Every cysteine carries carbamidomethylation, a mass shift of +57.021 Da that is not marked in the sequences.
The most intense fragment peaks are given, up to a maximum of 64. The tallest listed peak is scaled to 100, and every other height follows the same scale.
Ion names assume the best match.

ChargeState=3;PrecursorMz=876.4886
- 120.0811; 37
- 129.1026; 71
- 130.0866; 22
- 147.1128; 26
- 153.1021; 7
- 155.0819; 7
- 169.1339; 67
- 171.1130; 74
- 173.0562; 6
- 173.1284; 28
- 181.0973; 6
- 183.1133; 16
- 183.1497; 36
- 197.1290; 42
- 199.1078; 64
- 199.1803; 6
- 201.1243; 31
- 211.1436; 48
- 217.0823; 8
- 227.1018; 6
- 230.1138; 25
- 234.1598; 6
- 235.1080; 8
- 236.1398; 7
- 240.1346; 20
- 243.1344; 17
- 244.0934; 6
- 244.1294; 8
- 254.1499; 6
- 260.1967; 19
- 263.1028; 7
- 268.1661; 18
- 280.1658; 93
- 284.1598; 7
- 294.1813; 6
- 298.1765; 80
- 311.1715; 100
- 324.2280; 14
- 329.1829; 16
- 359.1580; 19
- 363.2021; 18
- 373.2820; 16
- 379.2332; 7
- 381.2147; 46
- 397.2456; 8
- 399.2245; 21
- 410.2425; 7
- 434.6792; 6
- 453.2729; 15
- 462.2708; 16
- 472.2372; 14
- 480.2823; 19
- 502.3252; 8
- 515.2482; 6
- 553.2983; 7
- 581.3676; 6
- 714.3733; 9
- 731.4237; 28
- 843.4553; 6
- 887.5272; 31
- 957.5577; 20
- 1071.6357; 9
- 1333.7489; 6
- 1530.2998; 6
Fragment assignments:
imm(F): 120.0811
y1-H2O: 129.1026
y1-NH3: 130.0866
y1: 147.1128
internal PV-CO: 169.1339
a2: 171.1130
internal VT-CO: 173.1284
b2-H2O: 181.0973
internal VT-H2O: 183.1133
internal PL-CO: 183.1497
internal PV: 197.1290
b2: 199.1078
internal VT: 201.1243
internal PL: 211.1436
internal SE: 217.0823
internal EP: 227.1018
internal TQ: 230.1138
internal DF-CO: 235.1080
internal LE: 243.1344
internal KD: 244.1294
y2: 260.1967
internal DF: 263.1028
b3-H2O: 280.1658
b3: 298.1765
internal VTQ-H2O: 311.1715
internal PLL: 324.2280
internal VTQ: 329.1829
internal TQE: 359.1580
y3: 373.2820
b4-H2O: 381.2147
internal PVTV: 397.2456
b4: 399.2245
internal EPLL: 453.2729
b5-H2O: 480.2823
y4: 502.3252
internal PLLEK: 581.3676
b7: 714.3733
y6: 731.4237
y8: 887.5272
y17++: 957.5577
y10: 1071.6357
y12: 1333.7489
Sequence: TPVTVSEPLLEKDFLAGVTQELIK
Confidence: almost certain, 99%
Elemental formula: C120H199N27O38 | Calculated monoisotopic mass: 2626.4469 Da | Precursor error: -1.1 ppm | Matched intensity: 86% | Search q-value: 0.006 | Source protein: DNA repair protein RAD52 homolog (RAD52, P43351) | Location: 300-323 | Specificity: one end was not made by the enzyme

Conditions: The sample originates from Homo sapiens. Recorded for this sample: strain: HEK293T; material: cells; genotype: control shRNA; treatment: RAD52-FLAG bait; extract: anti-FLAG immunoprecipitation. Proteins were proteolysed with trypsin. Note that the data were acquired on Q Exactive with HCD fragmentation.